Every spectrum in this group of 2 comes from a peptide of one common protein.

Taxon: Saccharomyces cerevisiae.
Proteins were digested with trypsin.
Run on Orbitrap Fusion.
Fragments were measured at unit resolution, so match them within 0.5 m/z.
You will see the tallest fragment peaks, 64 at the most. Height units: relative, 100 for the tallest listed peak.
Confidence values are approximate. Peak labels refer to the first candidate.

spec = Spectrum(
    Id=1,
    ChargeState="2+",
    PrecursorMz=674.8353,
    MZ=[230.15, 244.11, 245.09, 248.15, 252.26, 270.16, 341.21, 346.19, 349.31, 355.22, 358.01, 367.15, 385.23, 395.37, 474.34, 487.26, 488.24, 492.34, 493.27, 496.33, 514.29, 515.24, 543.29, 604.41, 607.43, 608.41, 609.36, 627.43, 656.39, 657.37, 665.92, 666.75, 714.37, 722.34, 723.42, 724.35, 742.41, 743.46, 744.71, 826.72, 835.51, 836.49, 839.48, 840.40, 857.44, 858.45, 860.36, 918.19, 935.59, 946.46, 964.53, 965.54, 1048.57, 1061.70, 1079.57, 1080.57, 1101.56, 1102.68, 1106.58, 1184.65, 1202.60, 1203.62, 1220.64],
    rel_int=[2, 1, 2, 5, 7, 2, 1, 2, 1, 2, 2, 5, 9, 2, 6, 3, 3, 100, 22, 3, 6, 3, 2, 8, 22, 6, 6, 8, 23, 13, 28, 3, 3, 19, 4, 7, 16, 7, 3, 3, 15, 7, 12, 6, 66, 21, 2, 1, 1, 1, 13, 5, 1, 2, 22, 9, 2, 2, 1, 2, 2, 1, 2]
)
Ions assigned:
| m/z | ion |
|---|---|
| 248.15 | y2+ +TK |
| 395.37 | y3+ +F |
| 492.34 | y4+ +P |
| 607.43 | y5+ +D |
| 722.34 | y6+ +D |
| 835.51 | y7+ +I |
| 964.53 | y8+ +E |
| 1079.57 | y9+ +D |
| 604.41 | y10++ +K |
| 385.23 | b3+ +(+27.99)-IKD |
| 514.29 | b4+ +E |
| 627.43 | b5+ +I |
| 742.41 | b6+ +D |
| 857.44 | b7+ +D |
| 1101.56 | b9+ +PF |
| 1202.60 | b10+ +T |
| 474.34 | y4-H2O+ |
| 252.26 | b2-H2O+ |
| 367.15 | b3-H2O+ |
| 496.33 | b4-H2O+ |
| 609.36 | b5-H2O+ |
| 724.35 | b6-H2O+ |
| 839.48 | b7-H2O+ |
| 714.37 | a6+ |
| 665.92 | precursor-H2O++ |
| 493.27 | y4+ M+1 |
| 608.41 | y5+ M+1 |
| 723.42 | y6+ M+1 |
| 743.46 | b6+ M+1 |
| 836.49 | y7+ M+1 |
| 858.45 | b7+ M+1 |
| 965.54 | y8+ M+1 |
| 1080.57 | y9+ M+1 |
| 1102.68 | b9+ M+1 |
| 1203.62 | b10+ M+1 |
Interpretation: (+27.99)-IKDEIDDPFTK, probability 85% or something unlisted, probability 15%

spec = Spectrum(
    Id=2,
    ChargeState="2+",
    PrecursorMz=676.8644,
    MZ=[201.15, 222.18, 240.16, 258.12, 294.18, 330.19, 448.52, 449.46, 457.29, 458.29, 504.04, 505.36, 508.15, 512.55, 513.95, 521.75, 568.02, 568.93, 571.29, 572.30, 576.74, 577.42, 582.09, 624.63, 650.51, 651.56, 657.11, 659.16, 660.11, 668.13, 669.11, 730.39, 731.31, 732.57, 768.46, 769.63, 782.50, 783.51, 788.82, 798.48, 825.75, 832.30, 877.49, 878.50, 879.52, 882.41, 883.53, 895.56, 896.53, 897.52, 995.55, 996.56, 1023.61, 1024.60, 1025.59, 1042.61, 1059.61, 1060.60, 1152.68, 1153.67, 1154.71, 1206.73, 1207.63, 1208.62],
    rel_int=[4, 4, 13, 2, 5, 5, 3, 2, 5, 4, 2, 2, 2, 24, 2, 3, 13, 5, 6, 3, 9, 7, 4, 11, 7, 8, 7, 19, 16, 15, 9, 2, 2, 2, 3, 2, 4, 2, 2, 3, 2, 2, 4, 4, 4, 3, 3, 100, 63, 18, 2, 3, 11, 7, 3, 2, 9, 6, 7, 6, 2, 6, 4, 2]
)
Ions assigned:
| m/z | ion |
|---|---|
| 294.18 | y2+ +FK |
| 457.29 | y3+ +Y |
| 571.29 | y4+ +N |
| 798.48 | y6+ +NL |
| 895.56 | y7+ +P |
| 1023.61 | y8+ +K |
| 512.55 | y8++ |
| 1152.68 | y9+ +E |
| 576.74 | y9++ |
| 201.15 | b2+ +SL |
| 330.19 | b3+ +E |
| 458.29 | b4+ +K |
| 782.50 | b7+ +PNL |
| 1059.61 | b9+ +NY |
| 1206.73 | b10+ +F |
| 877.49 | y7-H2O+ |
| 568.02 | y9-H2O++ |
| 624.63 | y10-H2O++ |
| 1042.61 | b9-NH3+ |
| 668.13 | precursor-H2O++ |
| 783.51 | b7+ M+1 |
| 1024.60 | y8+ M+1 |
| 1060.60 | b9+ M+1 |
| 1153.67 | y9+ M+1 |
| 1207.63 | b10+ M+1 |
Interpretation: SLEKPNLNYFK, probability 99%

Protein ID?
SWI/SNF chromatin-remodeling complex subunit SWI1 (SWI1, P09547).

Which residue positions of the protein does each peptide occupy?
IKDEIDDPFTK (891-901), SLEKPNLNYFK (1048-1058).

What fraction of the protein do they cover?
22 of 1314 residues covered (2%).